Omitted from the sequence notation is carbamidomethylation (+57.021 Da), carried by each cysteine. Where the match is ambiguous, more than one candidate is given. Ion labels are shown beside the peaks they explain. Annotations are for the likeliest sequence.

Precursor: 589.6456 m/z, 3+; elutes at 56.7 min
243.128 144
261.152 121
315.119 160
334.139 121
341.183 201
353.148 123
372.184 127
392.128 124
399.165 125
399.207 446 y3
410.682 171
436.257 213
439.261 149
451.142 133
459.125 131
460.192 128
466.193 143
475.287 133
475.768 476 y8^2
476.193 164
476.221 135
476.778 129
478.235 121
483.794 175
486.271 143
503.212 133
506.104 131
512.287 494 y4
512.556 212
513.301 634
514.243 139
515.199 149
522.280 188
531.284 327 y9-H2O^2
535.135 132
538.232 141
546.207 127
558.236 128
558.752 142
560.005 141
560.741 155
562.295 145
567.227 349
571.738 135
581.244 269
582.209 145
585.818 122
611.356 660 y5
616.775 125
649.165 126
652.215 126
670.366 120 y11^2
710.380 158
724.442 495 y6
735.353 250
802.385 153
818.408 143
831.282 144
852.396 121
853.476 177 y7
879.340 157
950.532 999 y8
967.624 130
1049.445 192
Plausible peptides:
1. GEQLFLEPELVISHR (prob. 99%)
Modified residues: none
Calculated monoisotopic mass: 1765.9363 Da
Mass error: -12.0 ppm
Matched intensity: 32%
Bond coverage: 7 of 14
Neutral mass: 1765.915 Da
Residues whose order the peaks leave open: G1-L4, F5-E7, S13-R15

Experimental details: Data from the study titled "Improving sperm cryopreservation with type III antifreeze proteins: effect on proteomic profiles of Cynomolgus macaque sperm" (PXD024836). The sample was digested using trypsin. Instrument for these spectra: timsTOF Pro.